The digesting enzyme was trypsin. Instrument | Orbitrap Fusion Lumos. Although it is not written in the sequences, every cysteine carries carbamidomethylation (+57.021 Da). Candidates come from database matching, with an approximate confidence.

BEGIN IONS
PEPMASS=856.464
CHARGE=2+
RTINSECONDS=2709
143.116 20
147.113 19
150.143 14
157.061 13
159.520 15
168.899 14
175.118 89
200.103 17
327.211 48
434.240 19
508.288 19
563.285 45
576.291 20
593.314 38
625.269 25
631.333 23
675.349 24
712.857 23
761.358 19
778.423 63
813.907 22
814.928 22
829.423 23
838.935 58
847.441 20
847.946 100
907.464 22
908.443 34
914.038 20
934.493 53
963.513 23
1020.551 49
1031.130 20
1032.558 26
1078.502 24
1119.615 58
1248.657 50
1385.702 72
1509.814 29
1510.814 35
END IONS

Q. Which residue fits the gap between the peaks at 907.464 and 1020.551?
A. Gap of 113.087 observed, consistent with residue mass 113.084 for leucine or isoleucine (L/I).

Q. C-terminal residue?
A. Arginine [R].

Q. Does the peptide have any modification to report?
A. No modifications to list.

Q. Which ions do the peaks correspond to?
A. 175.118 (y1); 508.288 (y4); 778.423 (y7); 907.464 (y8); 1020.551 (y9); 1119.615 (y10); 1248.657 (y11); 1385.702 (y12); 327.211 (b3); 593.314 (b5); 934.493 (b8); 631.333 (b12 2+); 712.857 (b13 2+); 434.240 (y3-NH3); 576.291 (b5-NH3); 675.349 (b6-NH3); 143.116 (a2); 847.946 (prec-NH3 2+)

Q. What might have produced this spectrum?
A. GLRHEVLEGNVGYLR
Reliability: almost certain